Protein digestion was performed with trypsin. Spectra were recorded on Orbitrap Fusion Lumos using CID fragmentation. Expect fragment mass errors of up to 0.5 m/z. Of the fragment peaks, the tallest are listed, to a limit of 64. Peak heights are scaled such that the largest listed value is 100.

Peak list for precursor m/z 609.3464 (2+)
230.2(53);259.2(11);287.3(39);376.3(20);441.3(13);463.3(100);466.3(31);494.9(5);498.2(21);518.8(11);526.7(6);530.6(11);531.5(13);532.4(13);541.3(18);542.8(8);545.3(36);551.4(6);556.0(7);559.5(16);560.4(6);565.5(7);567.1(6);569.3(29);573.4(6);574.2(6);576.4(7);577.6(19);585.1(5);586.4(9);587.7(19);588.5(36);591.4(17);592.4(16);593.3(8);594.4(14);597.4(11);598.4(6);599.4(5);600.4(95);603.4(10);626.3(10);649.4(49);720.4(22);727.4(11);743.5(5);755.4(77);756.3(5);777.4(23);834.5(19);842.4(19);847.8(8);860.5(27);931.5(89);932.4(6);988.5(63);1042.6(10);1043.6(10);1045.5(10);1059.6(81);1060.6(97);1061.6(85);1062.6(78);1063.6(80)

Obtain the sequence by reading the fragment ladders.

With a charge of 2+, the precursor at m/z 609.3464 amounts to 1216.678 Da as a neutral molecule.

y ladder as read from the C-terminus, with water plus a proton (19.018) as the base:
y1 376.3: +357.3 = K(+229.16)
y2 463.3: +87.0 = S
y3 592.4: +129.1 = E
y4 649.4: +57.0 = G
y5 720.4: +71.0 = A
y6 777.4: +57.0 = G
y7 834.5: +57.1 = G
y8 931.5: +97.0 = P
Going from the last y ion to the whole peptide (MH+): 286.2 = G with the terminal +229.16

For the b series, read from the N-terminus and start from a proton (1.007):
b1 287.3: +286.3 = G with the terminal +229.16
b3 441.3: +154.0 = a gap that fits G + P (order open)
b4 498.2: +56.9 = G
b5 569.3: +71.1 = A
b6 626.3: +57.0 = G
b7 755.4: +129.1 = E
b8 842.4: +87.0 = S
Step from the last b ion to MH+ less water: 357.3 = K(+229.16)

The spectrum is assigned to [TMT6plex]-GPGGAGESK[TMT6plex], calculated mass 1216.682 Da.

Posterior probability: 0.99
Labelled peaks:
a1	259.2
b1	287.3
y1	376.3
b3	441.3
y2	463.3
y8 2+	466.3
b4	498.2
a5	541.3
b5-H2O	551.4
b5	569.3
y3	592.4
y3 isotope	593.3
precursor-H2O 2+	600.4
b6	626.3
y4	649.4
y5	720.4
a7	727.4
b7	755.4
b7 isotope	756.3
y6	777.4
y7	834.5
b8	842.4
y8	931.5
y8 isotope	932.4